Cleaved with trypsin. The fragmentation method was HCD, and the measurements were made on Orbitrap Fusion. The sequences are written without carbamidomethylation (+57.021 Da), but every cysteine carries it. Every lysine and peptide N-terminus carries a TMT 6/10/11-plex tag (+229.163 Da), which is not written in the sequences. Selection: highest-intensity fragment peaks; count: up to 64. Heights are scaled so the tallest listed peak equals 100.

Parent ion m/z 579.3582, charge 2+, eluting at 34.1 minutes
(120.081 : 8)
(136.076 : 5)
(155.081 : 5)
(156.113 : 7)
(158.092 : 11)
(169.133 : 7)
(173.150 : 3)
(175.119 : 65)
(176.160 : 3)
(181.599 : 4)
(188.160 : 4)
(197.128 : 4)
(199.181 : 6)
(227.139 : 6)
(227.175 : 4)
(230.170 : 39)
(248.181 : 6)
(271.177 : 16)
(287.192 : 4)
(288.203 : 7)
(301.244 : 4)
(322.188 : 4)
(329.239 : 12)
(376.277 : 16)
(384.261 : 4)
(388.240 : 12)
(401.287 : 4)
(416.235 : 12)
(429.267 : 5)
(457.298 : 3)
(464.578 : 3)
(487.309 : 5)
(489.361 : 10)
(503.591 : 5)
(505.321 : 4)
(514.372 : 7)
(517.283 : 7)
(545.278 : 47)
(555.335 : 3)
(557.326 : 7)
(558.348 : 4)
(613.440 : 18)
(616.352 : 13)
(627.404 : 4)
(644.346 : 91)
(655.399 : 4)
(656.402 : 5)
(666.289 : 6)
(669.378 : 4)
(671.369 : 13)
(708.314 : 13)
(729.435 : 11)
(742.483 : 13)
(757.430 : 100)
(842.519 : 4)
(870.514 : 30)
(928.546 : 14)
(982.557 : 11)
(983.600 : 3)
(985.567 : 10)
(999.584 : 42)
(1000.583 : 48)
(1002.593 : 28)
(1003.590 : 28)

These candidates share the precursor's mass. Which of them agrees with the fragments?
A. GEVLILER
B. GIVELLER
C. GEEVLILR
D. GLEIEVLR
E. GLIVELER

C

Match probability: 0.99
Ion assignments: 158.092 -> y1-NH3 | 175.119 -> y1 | 199.181 -> internal-LI-CO | 227.175 -> internal-LI | 230.170 -> intact tag | 271.177 -> y2-NH3 | 287.192 -> b1 | 288.203 -> y2 | 384.261 -> y3-NH3 | 388.240 -> a2 | 401.287 -> y3 | 416.235 -> b2 | 514.372 -> y4 | 517.283 -> a3 | 545.278 -> b3 | 613.440 -> y5 | 616.352 -> a4 | 644.346 -> b4 | 729.435 -> a5 | 742.483 -> y6 | 757.430 -> b5 | 842.519 -> a6 | 870.514 -> b6 | 983.600 -> b7